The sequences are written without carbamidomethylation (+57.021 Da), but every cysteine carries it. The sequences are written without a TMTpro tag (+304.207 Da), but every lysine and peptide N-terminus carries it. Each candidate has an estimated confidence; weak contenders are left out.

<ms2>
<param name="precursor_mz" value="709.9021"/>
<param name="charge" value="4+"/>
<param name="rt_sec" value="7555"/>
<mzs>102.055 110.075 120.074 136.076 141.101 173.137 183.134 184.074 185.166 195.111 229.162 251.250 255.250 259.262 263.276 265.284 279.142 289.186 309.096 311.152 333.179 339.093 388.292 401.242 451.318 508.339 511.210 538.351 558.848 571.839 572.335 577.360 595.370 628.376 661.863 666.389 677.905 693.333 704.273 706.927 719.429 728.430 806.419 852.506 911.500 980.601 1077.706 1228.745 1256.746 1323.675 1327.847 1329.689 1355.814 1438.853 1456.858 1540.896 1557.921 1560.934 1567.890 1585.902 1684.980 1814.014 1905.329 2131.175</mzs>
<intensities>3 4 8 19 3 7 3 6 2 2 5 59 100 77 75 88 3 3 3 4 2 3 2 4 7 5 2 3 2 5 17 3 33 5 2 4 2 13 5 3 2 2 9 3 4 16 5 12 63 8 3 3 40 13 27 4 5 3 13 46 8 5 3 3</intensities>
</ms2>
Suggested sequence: KGADYLVTEVENGGSLGSK
Match probability: 99%
Modifications: only the fixed ones
Theoretical neutral mass: 2835.5800 Da
Mass error: -0.2 ppm
Share of listed intensity explained: 37%
Bonds covered: 12 of 18
Residues the ladder does not order: K1-D4, N12-G13, G14-L16
Peak identities: y1 (451.318); y2 (538.351); y3 (595.370); y6 (852.506); b4 (980.601); b5 2+ (572.335); b6 (1256.746); b7 (1355.814); b8 (1456.858); b9 (1585.902); b10 (1684.980); b11 (1814.014); y3-H2O (577.360); y3-H2O 2+ (289.186); b8-H2O (1438.853); b9-H2O (1567.890); a6 (1228.745); imm(E) (102.055); imm(Y) (136.076)

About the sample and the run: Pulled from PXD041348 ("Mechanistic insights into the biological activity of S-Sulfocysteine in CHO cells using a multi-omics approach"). The sample was taken from Cricetulus griseus. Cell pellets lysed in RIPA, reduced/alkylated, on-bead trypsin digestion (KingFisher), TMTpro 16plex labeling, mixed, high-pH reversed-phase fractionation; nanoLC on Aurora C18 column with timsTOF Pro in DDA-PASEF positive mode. Proteins were cut into peptides with trypsin. MS used: timsTOF Pro.